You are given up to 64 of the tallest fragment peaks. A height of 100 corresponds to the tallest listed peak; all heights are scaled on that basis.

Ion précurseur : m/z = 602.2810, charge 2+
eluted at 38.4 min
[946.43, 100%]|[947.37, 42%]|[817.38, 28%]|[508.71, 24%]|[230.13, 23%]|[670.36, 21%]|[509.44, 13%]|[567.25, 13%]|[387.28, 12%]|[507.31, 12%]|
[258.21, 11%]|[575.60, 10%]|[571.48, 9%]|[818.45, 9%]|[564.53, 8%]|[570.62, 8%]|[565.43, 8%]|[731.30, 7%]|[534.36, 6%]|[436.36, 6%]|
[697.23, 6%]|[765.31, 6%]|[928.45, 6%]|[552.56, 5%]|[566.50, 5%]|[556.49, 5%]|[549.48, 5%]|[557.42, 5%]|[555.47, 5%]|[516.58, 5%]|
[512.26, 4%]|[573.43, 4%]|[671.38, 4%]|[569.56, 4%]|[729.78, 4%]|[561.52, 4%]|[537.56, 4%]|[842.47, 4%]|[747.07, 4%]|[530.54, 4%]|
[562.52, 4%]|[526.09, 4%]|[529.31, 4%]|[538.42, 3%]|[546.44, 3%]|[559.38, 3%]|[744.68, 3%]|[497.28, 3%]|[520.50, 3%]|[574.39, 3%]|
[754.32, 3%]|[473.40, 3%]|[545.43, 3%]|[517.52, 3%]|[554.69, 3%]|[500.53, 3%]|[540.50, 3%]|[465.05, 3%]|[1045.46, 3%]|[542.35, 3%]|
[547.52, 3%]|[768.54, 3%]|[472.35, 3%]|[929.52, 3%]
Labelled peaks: 436.36 y4, 507.31 y5 +A, 670.36 y6 +Y, 817.38 y7 +F, 946.43 y8 +E, 1045.46 y9 +V, 258.21 b2 +[Carbamidomethyl]-TV, 387.28 b3 +E, 534.36 b4 +F, 768.54 b6 +YA, 928.45 y8-18, 230.13 a2, 671.38 y6 M+1, 818.45 y7 M+1, 947.37 y8 M+1
Plausible peptides:
1. [Carbamidomethyl]-TVEFYADSSK | likely
Precursor neutral mass: 1202.547 Da

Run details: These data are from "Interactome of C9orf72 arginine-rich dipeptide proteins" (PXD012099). Source species: Drosophila melanogaster. Experimental condition: material: brain (adult neurons); genotype: elavGS-driven polyPR (90-100 repeats) with GSTAP tag; treatment: bait: polyPR; extract: tandem affinity purification (GSTAP). The enzyme used for digestion was trypsin. Instrument: LTQ Orbitrap Velos (fragmentation by CID). Fragment m/z values are accurate only to about 0.5.